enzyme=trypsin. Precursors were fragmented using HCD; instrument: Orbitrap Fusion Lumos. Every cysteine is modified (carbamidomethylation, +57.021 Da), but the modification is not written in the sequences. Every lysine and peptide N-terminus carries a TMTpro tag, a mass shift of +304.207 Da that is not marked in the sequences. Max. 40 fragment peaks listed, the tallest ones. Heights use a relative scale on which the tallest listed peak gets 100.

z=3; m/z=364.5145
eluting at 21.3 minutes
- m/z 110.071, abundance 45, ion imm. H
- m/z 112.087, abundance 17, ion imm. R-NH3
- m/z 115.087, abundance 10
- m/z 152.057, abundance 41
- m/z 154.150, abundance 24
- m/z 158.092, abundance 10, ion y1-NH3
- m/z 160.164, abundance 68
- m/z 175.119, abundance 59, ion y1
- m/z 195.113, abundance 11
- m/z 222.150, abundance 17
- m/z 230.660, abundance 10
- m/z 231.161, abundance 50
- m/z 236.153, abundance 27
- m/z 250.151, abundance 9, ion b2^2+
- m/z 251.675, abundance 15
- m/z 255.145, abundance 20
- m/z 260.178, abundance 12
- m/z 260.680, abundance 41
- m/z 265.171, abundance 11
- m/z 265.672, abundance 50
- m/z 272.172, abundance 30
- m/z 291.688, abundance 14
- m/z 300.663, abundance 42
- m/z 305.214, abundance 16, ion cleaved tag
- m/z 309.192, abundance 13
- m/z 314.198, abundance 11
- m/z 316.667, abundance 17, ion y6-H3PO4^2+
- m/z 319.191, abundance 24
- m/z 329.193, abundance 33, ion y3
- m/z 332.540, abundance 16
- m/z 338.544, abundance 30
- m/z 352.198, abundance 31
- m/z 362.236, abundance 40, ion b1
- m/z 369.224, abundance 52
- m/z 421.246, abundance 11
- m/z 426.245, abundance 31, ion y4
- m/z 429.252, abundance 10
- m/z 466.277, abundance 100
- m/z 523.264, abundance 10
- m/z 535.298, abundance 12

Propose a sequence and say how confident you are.
GHS[Phospho]PPGR (0.90); or GHS[Phospho]PGPR (0.05)

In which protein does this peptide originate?
Pecanex-like protein 3 (Pcnx3, Q8VI59), residues 400 to 406.

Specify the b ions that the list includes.
b1 and b2.